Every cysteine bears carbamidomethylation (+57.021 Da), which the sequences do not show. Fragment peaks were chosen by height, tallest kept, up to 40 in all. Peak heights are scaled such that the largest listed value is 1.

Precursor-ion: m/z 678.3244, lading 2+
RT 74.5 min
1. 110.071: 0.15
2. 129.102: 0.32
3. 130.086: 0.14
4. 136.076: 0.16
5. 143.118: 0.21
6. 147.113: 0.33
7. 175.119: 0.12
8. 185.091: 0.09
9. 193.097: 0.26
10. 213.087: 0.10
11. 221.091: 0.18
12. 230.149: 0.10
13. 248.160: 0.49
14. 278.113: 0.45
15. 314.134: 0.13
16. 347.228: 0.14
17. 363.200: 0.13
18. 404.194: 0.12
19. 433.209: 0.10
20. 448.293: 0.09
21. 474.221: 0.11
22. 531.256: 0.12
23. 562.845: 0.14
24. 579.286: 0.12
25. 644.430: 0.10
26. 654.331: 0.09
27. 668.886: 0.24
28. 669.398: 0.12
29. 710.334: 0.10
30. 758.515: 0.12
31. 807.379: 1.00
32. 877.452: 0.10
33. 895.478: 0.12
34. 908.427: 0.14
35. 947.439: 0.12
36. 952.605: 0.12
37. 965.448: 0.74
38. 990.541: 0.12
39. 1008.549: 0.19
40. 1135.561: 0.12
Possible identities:
1. GYGIGTPMGSPYR - near certain, 99%
Elemental formula: C60H90N16O18S
Theoretical neutral mass: 1354.6340 Da
Explained intensity: 50%
Cleavages seen: 8 of 12
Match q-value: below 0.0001
Precursor neutral mass: 1354.634 Da
Order not shown by the fragments: G1-Y2, G9-Y12
Assignments: immonium Y 136.076, y1+ 175.119, int SP 185.091, a2+ 193.097, b2+ 221.091, b3+ 278.113, y7++ 404.194, y9-H2O++ 474.221, b6-H2O+ 531.256, y5+ 579.286, y6+ 710.334, y7+ 807.379, y8+ 908.427, y9-H2O+ 947.439, y9+ 965.448, y11+ 1135.561

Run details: Species listed for the study: Mus musculus and Rattus norvegicus. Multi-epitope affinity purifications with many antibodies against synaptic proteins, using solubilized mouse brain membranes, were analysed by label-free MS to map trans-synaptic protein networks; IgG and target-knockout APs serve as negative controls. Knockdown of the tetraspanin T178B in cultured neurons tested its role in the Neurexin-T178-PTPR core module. Experimental condition: material: brain membrane fraction; treatment: none (input membranes); method: Q Exactive HF-X, HCD top25. Peptides were generated by digestion with trypsin. Fragmentation mode: HCD.